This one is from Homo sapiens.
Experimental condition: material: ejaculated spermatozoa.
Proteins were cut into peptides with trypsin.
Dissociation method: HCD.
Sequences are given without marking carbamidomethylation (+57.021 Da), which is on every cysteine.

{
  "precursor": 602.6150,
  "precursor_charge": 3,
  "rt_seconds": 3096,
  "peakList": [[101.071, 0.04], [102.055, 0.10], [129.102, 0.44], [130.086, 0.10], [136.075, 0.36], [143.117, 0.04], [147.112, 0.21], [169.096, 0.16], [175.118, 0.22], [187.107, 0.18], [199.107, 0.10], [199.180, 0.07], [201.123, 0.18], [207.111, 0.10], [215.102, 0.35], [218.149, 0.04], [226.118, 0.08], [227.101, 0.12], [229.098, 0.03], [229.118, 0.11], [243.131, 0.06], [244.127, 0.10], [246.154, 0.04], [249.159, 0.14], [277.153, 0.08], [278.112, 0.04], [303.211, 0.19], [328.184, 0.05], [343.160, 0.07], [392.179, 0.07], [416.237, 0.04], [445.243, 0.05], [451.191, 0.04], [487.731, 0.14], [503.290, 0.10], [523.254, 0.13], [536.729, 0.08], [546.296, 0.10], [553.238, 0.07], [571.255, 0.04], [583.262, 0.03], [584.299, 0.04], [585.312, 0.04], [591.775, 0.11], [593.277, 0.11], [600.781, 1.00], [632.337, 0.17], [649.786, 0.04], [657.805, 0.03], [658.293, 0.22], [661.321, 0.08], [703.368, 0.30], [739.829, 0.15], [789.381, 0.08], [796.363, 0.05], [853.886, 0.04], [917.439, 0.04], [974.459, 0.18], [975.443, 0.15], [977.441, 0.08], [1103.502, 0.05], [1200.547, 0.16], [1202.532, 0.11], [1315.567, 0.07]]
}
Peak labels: 101.071 = Imm-Q, 102.055 = Imm-E, 129.102 = y1-18, 130.086 = y1-17, 136.075 = Imm-Y, 147.112 = y1, 187.107 = a2, 199.107 = internal-PE-28, 201.123 = internal-DL-28, 215.102 = b2, 227.101 = internal-PE, 229.118 = internal-DL, 249.159 = internal-LY-28, 277.153 = internal-LY, 303.211 = y2, 328.184 = b3, 392.179 = internal-DLY, 487.731 = y8^2, 546.296 = y4, 591.775 = y10-18^2, 600.781 = y10^2, 649.786 = y11-17^2, 658.293 = y11^2, 661.321 = y5, 739.829 = y12^2, 789.381 = y6, 796.363 = y13^2, 853.886 = y14^2, 917.439 = y7, 974.459 = y8, 1103.502 = y9, 1200.547 = y10, 1315.567 = y11
Top candidate: VDLYN[Deamidated]PEGQQDQDRK 0.99
Error: +0.2 ppm
Bonds covered: 13 of 14
Protein: A-kinase anchor protein 4 (AKAP4, Q5JQC9)
Position in protein: 26-40
Observed mass: 1804.823 Da
Stretches of unproven order: Q12-D13